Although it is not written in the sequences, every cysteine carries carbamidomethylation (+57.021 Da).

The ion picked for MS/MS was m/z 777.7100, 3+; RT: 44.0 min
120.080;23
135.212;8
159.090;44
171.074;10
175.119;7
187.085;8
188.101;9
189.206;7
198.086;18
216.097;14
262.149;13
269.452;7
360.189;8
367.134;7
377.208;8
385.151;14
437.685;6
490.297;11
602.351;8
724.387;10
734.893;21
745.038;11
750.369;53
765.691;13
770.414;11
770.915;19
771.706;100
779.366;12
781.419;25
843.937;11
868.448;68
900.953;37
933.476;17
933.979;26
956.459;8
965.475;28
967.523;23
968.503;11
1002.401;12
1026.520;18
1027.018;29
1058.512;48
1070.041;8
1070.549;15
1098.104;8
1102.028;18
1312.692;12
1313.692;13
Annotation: {"175.12": "y1", "377.21": "y3", "490.30": "y4", "724.39": "y6", "781.42": "y7", "868.45": "y8", "967.52": "y9", "1312.69": "y12", "734.89": "y13²⁺", "770.41": "y14²⁺", "843.94": "y15²⁺", "900.95": "y16²⁺", "965.48": "y17²⁺", "1058.51": "y18²⁺", "1102.03": "y19²⁺", "216.10": "b2", "360.19": "y3-NH3", "933.48": "y17-CH4SO²⁺", "956.46": "y17-H2O²⁺", "1026.52": "y18-CH4SO²⁺", "198.09": "b2-H2O", "385.15": "b3-NH3", "1002.40": "b8-NH3", "188.10": "a2", "771.71": "p-H2O³⁺", "120.08": "imm F", "159.09": "imm W", "770.92": "y14²⁺ M+1", "933.98": "y17-CH4SO²⁺ M+1", "1027.02": "y18-CH4SO²⁺ M+1", "1313.69": "y12 M+1"}
Likeliest peptide: QSWENM[Oxidation]ARPTFVSGSFITTR (confidence 0.99)
Modified residues: oxidation on M6
Theoretical neutral mass: 2330.1114 Da
Precursor mass error: -1.4 ppm
Intensity explained: 78%
Backbone bonds with an ion: 15 of 19
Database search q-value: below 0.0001
Protein match: Tyramine beta-hydroxylase (tbh-1, Q9XTQ6)
Species: Caenorhabditis elegans

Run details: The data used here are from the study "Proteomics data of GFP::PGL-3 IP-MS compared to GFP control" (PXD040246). Source organism: Caenorhabditis elegans. Experimental condition: material: embryos; treatment: heat stress (26 °C); extract: GFP-Trap immunoprecipitation. Protease used: trypsin. The instrument was Orbitrap Exploris 480, and the fragmentation method was HCD.